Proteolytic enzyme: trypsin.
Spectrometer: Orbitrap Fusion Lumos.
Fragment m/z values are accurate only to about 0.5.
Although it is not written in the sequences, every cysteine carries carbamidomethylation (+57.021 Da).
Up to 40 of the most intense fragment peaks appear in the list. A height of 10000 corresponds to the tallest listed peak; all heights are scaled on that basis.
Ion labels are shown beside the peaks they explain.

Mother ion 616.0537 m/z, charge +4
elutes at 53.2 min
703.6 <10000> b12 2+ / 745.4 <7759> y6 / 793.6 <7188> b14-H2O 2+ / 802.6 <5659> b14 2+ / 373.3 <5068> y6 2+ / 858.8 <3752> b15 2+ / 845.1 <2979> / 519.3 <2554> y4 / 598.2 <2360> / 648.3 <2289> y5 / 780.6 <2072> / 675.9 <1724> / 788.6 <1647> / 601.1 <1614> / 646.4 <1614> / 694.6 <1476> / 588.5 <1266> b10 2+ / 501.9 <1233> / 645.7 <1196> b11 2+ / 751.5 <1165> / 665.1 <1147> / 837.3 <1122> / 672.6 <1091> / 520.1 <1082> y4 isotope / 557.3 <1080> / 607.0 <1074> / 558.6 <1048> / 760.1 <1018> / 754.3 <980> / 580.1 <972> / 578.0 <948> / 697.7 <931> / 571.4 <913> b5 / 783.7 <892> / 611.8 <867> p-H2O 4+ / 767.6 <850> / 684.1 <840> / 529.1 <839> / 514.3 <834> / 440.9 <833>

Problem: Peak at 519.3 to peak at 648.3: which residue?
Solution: The residue matching the gap of 129.0 is glutamate (E), residue mass 129.0.

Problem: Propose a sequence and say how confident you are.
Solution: SVIRDRGPMYDDPTLPEGWTR - very strong

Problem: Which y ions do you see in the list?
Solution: y4, y5 and y6.

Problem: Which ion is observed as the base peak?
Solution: mz=703.6; ion=b12 2+; description=the first 12 residues (SVIRDRGPMYDD), charge 2+

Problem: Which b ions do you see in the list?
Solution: b5, b10, b11, b12, b14 and b15.

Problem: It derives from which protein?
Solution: Methyl-CpG-binding protein 2 (MECP2, A0A6J0TKF3), residues 83 to 103.